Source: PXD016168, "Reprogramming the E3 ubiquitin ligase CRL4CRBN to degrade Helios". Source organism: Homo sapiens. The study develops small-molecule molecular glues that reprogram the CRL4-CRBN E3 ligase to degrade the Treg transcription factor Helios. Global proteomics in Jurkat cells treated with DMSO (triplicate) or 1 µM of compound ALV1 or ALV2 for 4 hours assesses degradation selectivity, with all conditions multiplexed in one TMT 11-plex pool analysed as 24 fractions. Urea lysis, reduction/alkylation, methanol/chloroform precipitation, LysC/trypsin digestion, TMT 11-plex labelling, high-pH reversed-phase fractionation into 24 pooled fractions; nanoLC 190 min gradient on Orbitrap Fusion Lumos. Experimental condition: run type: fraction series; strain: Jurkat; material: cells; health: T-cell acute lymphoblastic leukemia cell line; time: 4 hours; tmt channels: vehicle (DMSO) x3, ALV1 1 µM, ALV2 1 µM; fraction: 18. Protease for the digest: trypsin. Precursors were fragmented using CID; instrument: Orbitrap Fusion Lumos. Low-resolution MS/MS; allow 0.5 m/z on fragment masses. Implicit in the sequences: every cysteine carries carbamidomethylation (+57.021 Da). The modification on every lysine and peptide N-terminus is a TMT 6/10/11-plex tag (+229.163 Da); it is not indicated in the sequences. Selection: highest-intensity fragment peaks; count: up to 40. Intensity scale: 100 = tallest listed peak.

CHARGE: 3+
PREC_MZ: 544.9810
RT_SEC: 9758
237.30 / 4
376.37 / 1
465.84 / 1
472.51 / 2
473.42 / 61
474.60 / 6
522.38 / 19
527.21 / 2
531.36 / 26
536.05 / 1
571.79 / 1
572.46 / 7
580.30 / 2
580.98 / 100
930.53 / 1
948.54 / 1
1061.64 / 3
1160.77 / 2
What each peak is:
376.37,y1
473.42,y2
237.30,y2(2+)
572.46,y3
948.54,b6
1061.64,b7
531.36,b7(2+)
1160.77,b8
522.38,b7-H2O(2+)
474.60,y2 isotope
Hits: {"EDMLETLVPK": 0.99}
PTMs: only the fixed ones
Chemical formula: C67[13C]8H127N13[15N]2O22S
Error: +0.1 ppm
Matched intensity: 54%
Backbone bonds with an ion: 4 of 9
Protein match: G-patch domain and KOW motifs-containing protein (GPKOW, Q92917)
Organism: Homo sapiens
Residues the ladder does not order: E1-T6